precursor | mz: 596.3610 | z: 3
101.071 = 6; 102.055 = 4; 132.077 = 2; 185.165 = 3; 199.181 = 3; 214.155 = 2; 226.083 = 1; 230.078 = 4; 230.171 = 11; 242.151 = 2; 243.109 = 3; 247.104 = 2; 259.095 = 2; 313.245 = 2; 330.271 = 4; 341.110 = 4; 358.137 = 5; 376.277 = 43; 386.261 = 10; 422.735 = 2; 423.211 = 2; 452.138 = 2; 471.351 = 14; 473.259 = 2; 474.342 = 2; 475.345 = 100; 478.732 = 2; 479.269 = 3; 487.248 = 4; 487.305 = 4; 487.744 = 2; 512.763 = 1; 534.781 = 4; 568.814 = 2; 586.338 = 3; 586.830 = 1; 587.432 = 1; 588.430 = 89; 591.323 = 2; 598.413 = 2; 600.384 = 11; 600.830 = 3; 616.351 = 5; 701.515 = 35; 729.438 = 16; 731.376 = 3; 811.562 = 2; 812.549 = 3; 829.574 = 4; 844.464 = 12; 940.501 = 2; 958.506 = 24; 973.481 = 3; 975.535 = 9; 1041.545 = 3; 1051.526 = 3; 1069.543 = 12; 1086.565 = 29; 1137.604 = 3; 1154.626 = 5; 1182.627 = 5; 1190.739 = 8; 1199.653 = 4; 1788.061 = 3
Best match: IK[+229.1629]EEDNQLIVK[+229.1629], probability 99%
Molecular formula: C74[13C]8H141N17[15N]2O24
Calculated mass: 1786.0606 Da
Precursor mass error: +0.3 ppm
Intensity explained: 79%
Bond coverage: 8 of 10
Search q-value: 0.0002
Source protein: CD82 antigen (Cd82, P40237)
Location: 179-189
Species: Mus musculus
Neutral mass: 1786.061 Da
Residues whose order the peaks leave open: I1-K2
Ions assigned: immonium Q (101.071) | immonium E (102.055) | int(QL-CO) (214.155) | int(DN) (230.078) | tag ion (230.171) | int(QL) (242.151) | int(NQ) (243.109) | int(EE) (259.095) | int(DNQ) (358.137) | y1 (376.277) | b5 2+ (422.735) | b2 (471.351) | y2 (475.345) | b7-H2O 2+ (534.781) | y3 (588.430) | b8-H2O 2+ (591.323) | int(K[+229.1629]EE) (616.351) | y4 (701.515) | b4 (729.438) | int(K[+229.1629]EED) (731.376) | y5-NH3 (812.549) | y5 (829.574) | b5 (844.464) | b6-H2O (940.501) | b6 (958.506) | b7-NH3 (1069.543) | b7 (1086.565) | b8-NH3 (1182.627) | b8 (1199.653)

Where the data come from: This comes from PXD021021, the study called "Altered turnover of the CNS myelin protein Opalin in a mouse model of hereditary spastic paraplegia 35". This one is from Mus musculus. The sample: material: brain myelin; mixed conditions: wild type and FA2H knockout at 6, 13 and 17 months. Proteolysis: trypsin. MS/MS acquired on LTQ Orbitrap Velos. Multiply charged fragments may be listed at their singly charged m/z, since the data were charge-deconvoluted.